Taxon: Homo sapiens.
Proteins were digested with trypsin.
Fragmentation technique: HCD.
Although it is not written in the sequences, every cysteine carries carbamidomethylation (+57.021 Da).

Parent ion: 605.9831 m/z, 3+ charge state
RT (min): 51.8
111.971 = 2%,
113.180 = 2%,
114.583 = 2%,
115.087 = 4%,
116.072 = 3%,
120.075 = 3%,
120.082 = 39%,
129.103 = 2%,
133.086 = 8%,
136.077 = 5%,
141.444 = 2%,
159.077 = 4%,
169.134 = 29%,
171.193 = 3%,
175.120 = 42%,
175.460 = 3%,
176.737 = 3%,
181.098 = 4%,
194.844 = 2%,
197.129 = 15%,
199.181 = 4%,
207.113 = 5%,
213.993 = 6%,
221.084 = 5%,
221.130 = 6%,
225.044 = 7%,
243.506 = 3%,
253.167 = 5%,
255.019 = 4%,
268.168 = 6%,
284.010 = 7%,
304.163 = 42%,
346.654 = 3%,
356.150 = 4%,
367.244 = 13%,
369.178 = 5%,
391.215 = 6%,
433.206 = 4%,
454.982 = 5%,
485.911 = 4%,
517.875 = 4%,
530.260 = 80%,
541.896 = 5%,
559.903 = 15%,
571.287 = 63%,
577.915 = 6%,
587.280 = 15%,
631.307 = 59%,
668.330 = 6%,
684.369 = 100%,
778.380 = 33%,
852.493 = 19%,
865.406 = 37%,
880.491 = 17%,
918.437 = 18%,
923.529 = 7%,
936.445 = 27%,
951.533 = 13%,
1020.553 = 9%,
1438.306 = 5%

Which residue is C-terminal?
R (arginine).

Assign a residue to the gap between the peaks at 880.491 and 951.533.
The gap amounts to 71.042; the matching residue is alanine (A) at residue mass 71.037.

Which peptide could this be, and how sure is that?
LRQ[Deamidated]GDLPVASFTPEER
Reliability: 99%

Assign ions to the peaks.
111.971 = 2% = ?,
113.180 = 2% = ?,
114.583 = 2% = ?,
115.087 = 4% = ?,
116.072 = 3% = ?,
120.075 = 3% = ?,
120.082 = 39% = Imm-F,
129.103 = 2% = ?,
133.086 = 8% = ?,
136.077 = 5% = ?,
141.444 = 2% = ?,
159.077 = 4% = AS internal,
169.134 = 29% = PV-CO internal,
171.193 = 3% = ?,
175.120 = 42% = y1+,
175.460 = 3% = ?,
176.737 = 3% = ?,
181.098 = 4% = ?,
194.844 = 2% = ?,
197.129 = 15% = PV internal,
199.181 = 4% = ?,
207.113 = 5% = ?,
213.993 = 6% = ?,
221.084 = 5% = ?,
221.130 = 6% = ?,
225.044 = 7% = ?,
243.506 = 3% = ?,
253.167 = 5% = b2-NH3+,
255.019 = 4% = ?,
268.168 = 6% = PVA internal,
284.010 = 7% = ?,
304.163 = 42% = y2+,
346.654 = 3% = ?,
356.150 = 4% = ?,
367.244 = 13% = ?,
369.178 = 5% = ?,
391.215 = 6% = b7++,
433.206 = 4% = y3+,
454.982 = 5% = ?,
485.911 = 4% = ?,
517.875 = 4% = ?,
530.260 = 80% = y4+,
541.896 = 5% = ?,
559.903 = 15% = ?,
571.287 = 63% = b5+,
577.915 = 6% = ?,
587.280 = 15% = ?,
631.307 = 59% = y5+,
668.330 = 6% = ?,
684.369 = 100% = b6+,
778.380 = 33% = y6+,
852.493 = 19% = a8+,
865.406 = 37% = y7+,
880.491 = 17% = b8+,
918.437 = 18% = y8-H2O+,
923.529 = 7% = a9+,
936.445 = 27% = y8+,
951.533 = 13% = b9+,
1020.553 = 9% = b10-H2O+,
1438.306 = 5% = ?

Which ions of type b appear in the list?
b5, b6, b7, b8 and b9.

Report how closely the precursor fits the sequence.
Calc. m/z 605.9794, error +6.2 ppm.

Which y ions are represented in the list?
y1, y2, y3, y4, y5, y6, y7 and y8.